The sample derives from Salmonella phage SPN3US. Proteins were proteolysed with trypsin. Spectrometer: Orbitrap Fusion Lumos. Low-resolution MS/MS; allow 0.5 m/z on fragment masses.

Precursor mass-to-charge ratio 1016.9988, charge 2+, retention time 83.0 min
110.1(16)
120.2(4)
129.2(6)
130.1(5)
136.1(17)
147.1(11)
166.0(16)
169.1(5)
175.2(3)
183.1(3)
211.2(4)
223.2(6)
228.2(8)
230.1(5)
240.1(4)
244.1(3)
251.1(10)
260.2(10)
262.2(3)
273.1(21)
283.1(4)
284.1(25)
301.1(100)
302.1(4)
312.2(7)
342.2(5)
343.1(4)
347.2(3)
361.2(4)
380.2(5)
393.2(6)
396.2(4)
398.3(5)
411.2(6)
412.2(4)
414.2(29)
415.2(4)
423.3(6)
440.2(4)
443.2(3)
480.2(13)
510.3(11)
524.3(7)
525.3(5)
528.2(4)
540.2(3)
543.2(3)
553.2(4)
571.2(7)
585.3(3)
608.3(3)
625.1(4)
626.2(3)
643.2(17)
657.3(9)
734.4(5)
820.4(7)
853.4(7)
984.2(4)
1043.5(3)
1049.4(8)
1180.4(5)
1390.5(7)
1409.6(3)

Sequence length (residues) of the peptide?
Number of residues: 16.

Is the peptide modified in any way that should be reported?
No, none to report.

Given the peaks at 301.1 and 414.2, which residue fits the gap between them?
The match is leucine or isoleucine (L/I): gap 113.1, residue mass 113.1.

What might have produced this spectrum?
YHLNDPIMTQYFSYLK, probability 0.99

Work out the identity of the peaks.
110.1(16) Imm-H
120.2(4) Imm-F
129.2(6) unknown
130.1(5) unknown
136.1(17) unknown
147.1(11) y(1)+
166.0(16) unknown
169.1(5) unknown
175.2(3) unknown
183.1(3) unknown
211.2(4) unknown
223.2(6) unknown
228.2(8) unknown
230.1(5) unknown
240.1(4) unknown
244.1(3) unknown
251.1(10) unknown
260.2(10) y(2)+
262.2(3) unknown
273.1(21) a(2)+
283.1(4) b(2)-H2O+
284.1(25) b(2)-NH3+
301.1(100) b(2)+
302.1(4) unknown
312.2(7) unknown
342.2(5) unknown
343.1(4) unknown
347.2(3) unknown
361.2(4) unknown
380.2(5) unknown
393.2(6) unknown
396.2(4) b(3)-H2O+
398.3(5) unknown
411.2(6) unknown
412.2(4) unknown
414.2(29) b(3)+
415.2(4) b(3)+ M+1
423.3(6) y(3)+
440.2(4) unknown
443.2(3) unknown
480.2(13) unknown
510.3(11) y(4)+ or b(4)-H2O+
524.3(7) unknown
525.3(5) unknown
528.2(4) b(4)+
540.2(3) unknown
543.2(3) unknown
553.2(4) unknown
571.2(7) unknown
585.3(3) unknown
608.3(3) unknown
625.1(4) unknown
626.2(3) unknown
643.2(17) b(5)+
657.3(9) y(5)+
734.4(5) unknown
820.4(7) y(6)+
853.4(7) b(7)+
984.2(4) unknown
1043.5(3) unknown
1049.4(8) y(8)+
1180.4(5) unknown
1390.5(7) unknown
1409.6(3) unknown

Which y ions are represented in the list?
y1, y2, y3, y5, y6 and y8.

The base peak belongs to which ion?
m/z 301.1 = b(2)+; the first 2 residues (YH), charge 1+.

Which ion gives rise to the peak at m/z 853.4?
The peak at m/z 853.4 is the ion b(7)+, which here means the first 7 residues (YHLNDPI), charge 1+.